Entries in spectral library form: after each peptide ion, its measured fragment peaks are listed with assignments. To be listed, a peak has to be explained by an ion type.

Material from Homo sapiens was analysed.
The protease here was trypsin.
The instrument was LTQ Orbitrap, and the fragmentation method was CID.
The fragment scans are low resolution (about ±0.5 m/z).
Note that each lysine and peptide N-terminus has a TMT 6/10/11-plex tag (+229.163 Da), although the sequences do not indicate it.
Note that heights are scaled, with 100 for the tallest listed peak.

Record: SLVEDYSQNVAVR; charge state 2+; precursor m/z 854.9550
productMz = 289.1 | i = 5 | id = a1; productMz = 317.1 | i = 10 | id = b1; productMz = 345.2 | i = 6 | id = y3; productMz = 402.3 | i = 9 | id = a2
productMz = 430.2 | i = 19 | id = b2; productMz = 529.3 | i = 14 | id = b3; productMz = 631.2 | i = 6 | id = y11-H2O^2; productMz = 658.4 | i = 14 | id = b4
productMz = 686.4 | i = 5 | id = y6; productMz = 773.3 | i = 85 | id = y7 or b5; productMz = 846.1 | i = 39 | id = prec-H2O^2; productMz = 936.4 | i = 100 | id = y8
productMz = 937.4 | i = 11 | id = y8 13C; productMz = 1023.5 | i = 9 | id = b7; productMz = 1051.6 | i = 21 | id = y9; productMz = 1133.6 | i = 7 | id = b8-H2O
productMz = 1151.5 | i = 6 | id = b8; productMz = 1180.4 | i = 33 | id = y10; productMz = 1265.4 | i = 7 | id = b9; productMz = 1279.6 | i = 24 | id = y11
productMz = 1280.7 | i = 7 | id = y11 13C; productMz = 1364.5 | i = 7 | id = b10; productMz = 1392.7 | i = 9 | id = y12; productMz = 1516.6 | i = 5 | id = b12-H2O
productMz = 1534.8 | i = 18 | id = b12
Match confidence: 0.99

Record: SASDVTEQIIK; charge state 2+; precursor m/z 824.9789
productMz = 317.2 | i = 9 | id = b1; productMz = 376.2 | i = 43 | id = y1; productMz = 388.2 | i = 6 | id = b2; productMz = 475.2 | i = 7 | id = b3
productMz = 489.2 | i = 33 | id = y2; productMz = 572.4 | i = 11 | id = b4-H2O; productMz = 590.3 | i = 100 | id = b4; productMz = 591.2 | i = 15 | id = b4 13C
productMz = 602.4 | i = 21 | id = y3; productMz = 689.4 | i = 18 | id = b5; productMz = 713.4 | i = 8 | id = y4-NH3; productMz = 730.5 | i = 25 | id = y4
productMz = 790.5 | i = 19 | id = b6; productMz = 816.1 | i = 67 | id = prec-H2O^2; productMz = 859.6 | i = 21 | id = y5; productMz = 919.4 | i = 27 | id = b7
productMz = 960.5 | i = 28 | id = y6; productMz = 961.5 | i = 9 | id = y6 13C; productMz = 1047.5 | i = 43 | id = b8; productMz = 1048.4 | i = 8 | id = b8 13C
productMz = 1059.9 | i = 91 | id = y7; productMz = 1160.6 | i = 40 | id = b9; productMz = 1161.7 | i = 5 | id = b9 13C; productMz = 1174.8 | i = 7 | id = y8
productMz = 1261.7 | i = 14 | id = y9; productMz = 1273.6 | i = 45 | id = b10; productMz = 1274.6 | i = 9 | id = b10 13C; productMz = 1332.7 | i = 12 | id = y10
Match confidence: 0.99

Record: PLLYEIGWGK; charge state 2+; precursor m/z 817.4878
productMz = 376.2 | i = 16 | id = y1; productMz = 412.2 | i = 17 | id = a2; productMz = 433.2 | i = 39 | id = y2; productMz = 440.2 | i = 49 | id = b2
productMz = 525.4 | i = 13 | id = a3; productMz = 553.3 | i = 63 | id = b3; productMz = 554.4 | i = 7 | id = b3 13C; productMz = 619.3 | i = 27 | id = y3
productMz = 676.4 | i = 100 | id = y4; productMz = 716.4 | i = 47 | id = b4; productMz = 789.5 | i = 63 | id = y5; productMz = 808.4 | i = 31 | id = prec-H2O^2
productMz = 845.4 | i = 73 | id = b5; productMz = 846.5 | i = 12 | id = b5 13C; productMz = 918.4 | i = 46 | id = y6; productMz = 930.6 | i = 10 | id = a6
productMz = 958.7 | i = 66 | id = b6; productMz = 1081.5 | i = 93 | id = y7; productMz = 1082.5 | i = 21 | id = y7 13C; productMz = 1173.7 | i = 8 | id = a8
productMz = 1194.7 | i = 45 | id = y8; productMz = 1195.7 | i = 7 | id = y8 13C; productMz = 1201.5 | i = 15 | id = b8; productMz = 1202.5 | i = 5 | id = b8 13C
productMz = 1258.7 | i = 15 | id = b9; productMz = 1307.7 | i = 6 | id = y9; productMz = 1308.6 | i = 6 | id = y9 13C
Match confidence: 0.99